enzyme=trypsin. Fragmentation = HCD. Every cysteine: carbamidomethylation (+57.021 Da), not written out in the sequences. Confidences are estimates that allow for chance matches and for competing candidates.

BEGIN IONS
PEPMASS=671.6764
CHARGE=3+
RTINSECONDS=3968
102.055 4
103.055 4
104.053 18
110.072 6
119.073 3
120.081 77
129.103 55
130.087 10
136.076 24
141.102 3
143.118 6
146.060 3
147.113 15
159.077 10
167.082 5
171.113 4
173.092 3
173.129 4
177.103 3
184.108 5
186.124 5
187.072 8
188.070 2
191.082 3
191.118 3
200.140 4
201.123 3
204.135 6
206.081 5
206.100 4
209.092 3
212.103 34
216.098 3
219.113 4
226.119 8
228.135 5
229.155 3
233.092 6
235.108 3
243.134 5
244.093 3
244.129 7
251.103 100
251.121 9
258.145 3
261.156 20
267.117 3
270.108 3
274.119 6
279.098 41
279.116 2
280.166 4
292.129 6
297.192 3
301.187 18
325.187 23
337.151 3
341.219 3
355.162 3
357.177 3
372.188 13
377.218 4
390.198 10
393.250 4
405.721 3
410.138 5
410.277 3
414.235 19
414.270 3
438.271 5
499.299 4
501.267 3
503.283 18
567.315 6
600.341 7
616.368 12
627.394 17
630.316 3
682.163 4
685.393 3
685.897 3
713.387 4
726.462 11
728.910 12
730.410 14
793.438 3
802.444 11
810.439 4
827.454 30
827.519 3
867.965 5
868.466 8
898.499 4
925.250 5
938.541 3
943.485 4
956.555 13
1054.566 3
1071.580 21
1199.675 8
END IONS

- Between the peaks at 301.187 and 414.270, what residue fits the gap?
  Observed difference: 113.083. Matching residue: leucine or isoleucine (L/I). Residue mass: 113.084.

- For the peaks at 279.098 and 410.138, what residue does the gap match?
  The gap is 131.040, which matches methionine (M), residue mass 131.040.

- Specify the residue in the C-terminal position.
  Lysine [K].

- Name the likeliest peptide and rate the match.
  DYMFSGLKDETVGRLPGK 0.99

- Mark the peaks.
  147.113,y(1)
204.135,y(2)
301.187,y(3)
414.270,y(4)
627.394,y(6)
726.462,y(7)
956.555,y(9)
1071.580,y(10)
1199.675,y(11)
600.341,y(11)^2+
685.393,y(13)^2+
728.910,y(14)^2+
802.444,y(15)^2+
867.965,y(16)^2+
279.098,b(2)
410.138,b(3)
129.103,y(1)-H2O
130.087,y(1)-NH3
186.124,y(2)-H2O
938.541,y(9)-H2O
793.438,y(15)-H2O^2+
251.103,a(2)
143.118,int(GL-CO)
171.113,int(GL)
173.129,int(TV-CO)
201.123,int(TV)
235.108,int(FS)
244.129,int(KD)
251.121,int(MF-CO)
258.145,int(SGL)
274.119,int(FSG-H2O)
279.116,int(MF)
292.129,int(FSG)
414.235,int(GLKD)
102.055,immonium E
104.053,immonium M
120.081,immonium F
136.076,immonium Y
685.897,y(13)^2+ isotope
868.466,y(16)^2+ isotope

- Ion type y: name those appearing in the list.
  y1, y2, y3, y4, y6, y7, y9, y10, y11, y13, y14, y15 and y16.

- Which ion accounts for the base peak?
  The m/z 251.103 peak is a(2), meaning the first 2 residues (DY), charge 1+, minus CO.

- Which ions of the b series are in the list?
  b2 and b3.

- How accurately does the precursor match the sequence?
  The mass error is +1.8 ppm, as the calculated m/z is 671.6752.